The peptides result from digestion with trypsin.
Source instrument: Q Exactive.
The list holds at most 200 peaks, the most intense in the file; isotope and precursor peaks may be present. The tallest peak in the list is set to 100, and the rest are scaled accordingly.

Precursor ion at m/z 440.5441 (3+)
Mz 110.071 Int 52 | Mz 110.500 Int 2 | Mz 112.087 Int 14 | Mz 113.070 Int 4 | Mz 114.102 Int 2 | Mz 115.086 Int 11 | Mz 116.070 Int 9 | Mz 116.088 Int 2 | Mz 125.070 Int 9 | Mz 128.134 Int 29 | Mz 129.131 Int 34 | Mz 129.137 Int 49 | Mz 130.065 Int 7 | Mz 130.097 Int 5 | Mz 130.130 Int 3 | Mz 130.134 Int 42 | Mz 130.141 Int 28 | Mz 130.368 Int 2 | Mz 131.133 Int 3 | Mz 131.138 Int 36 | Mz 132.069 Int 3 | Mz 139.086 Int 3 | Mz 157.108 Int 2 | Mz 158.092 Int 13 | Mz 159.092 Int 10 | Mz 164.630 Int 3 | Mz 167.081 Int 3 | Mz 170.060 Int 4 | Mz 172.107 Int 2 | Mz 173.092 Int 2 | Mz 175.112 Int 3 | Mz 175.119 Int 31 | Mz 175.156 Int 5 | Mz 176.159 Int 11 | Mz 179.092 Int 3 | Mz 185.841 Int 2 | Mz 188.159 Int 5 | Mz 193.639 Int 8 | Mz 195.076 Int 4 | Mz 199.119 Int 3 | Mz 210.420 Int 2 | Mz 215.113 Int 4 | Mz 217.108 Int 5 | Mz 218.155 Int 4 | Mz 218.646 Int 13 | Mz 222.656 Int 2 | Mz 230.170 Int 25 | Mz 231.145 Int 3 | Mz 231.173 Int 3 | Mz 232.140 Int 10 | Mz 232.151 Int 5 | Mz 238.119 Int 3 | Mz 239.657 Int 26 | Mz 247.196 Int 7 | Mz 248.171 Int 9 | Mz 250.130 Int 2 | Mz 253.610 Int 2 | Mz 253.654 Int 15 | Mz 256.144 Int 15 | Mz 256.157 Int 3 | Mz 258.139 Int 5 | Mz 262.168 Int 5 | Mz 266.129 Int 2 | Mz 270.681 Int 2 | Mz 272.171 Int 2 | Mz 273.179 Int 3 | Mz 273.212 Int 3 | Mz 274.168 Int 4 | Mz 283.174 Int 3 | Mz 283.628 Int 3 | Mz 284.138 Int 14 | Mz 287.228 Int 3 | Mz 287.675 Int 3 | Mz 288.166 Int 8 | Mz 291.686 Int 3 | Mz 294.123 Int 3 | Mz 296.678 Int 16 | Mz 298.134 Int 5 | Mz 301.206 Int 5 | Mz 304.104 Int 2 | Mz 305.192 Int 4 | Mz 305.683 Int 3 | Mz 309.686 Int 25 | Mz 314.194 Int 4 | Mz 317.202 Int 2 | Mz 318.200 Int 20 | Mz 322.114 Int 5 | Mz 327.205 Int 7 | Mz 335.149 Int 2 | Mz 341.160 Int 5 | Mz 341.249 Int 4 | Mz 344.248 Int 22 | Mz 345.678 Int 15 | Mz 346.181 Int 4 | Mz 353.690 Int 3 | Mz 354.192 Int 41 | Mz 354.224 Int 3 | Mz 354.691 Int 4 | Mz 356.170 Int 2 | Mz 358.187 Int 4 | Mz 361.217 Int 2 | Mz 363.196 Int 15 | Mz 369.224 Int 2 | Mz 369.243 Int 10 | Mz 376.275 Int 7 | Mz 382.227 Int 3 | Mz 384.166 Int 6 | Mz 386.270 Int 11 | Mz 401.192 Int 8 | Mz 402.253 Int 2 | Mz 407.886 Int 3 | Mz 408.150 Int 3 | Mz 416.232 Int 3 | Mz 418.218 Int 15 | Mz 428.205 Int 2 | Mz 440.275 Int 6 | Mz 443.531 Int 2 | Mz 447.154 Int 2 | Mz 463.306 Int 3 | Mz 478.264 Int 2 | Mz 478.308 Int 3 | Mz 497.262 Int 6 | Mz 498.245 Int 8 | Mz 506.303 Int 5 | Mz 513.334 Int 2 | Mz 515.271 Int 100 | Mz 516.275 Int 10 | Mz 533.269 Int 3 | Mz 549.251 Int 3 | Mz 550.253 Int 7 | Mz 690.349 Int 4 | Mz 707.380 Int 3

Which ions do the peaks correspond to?
imm. H	110.071
imm. R-NH3	112.087
tag reporter	128.134
tag reporter	129.131
tag reporter	129.137
tag reporter	130.130
tag reporter	130.134
tag reporter	130.141
tag reporter	131.133
tag reporter	131.138
y1-H2O	157.108
y1-NH3	158.092
imm. W	159.092
y1	175.119
b1 2+	193.639
y2-NH3	215.113
whole tag	230.170
whole tag M+1	231.173
y2	232.140
b2-NH3 2+	253.654
int. PW-CO	256.144
y4 2+	258.139
b2 2+	262.168
int. PW	284.138
b3-H3PO4 2+	296.678
int. PWG	341.160
b4-H3PO4 2+	354.192
b4-H3PO4 2+ M+1	354.691
b1	386.270
y3-NH3	401.192
parent-H3PO4 3+	407.886
y3	418.218
y4-H2O	497.262
y4-NH3	498.245
b2-NH3	506.303
y4	515.271
y4 M+1	516.275
b4-H3PO4	707.380

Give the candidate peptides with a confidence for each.
(+229.16)-RHS(+79.97)DPWGR, probability 0.99

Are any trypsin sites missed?
1: after R1.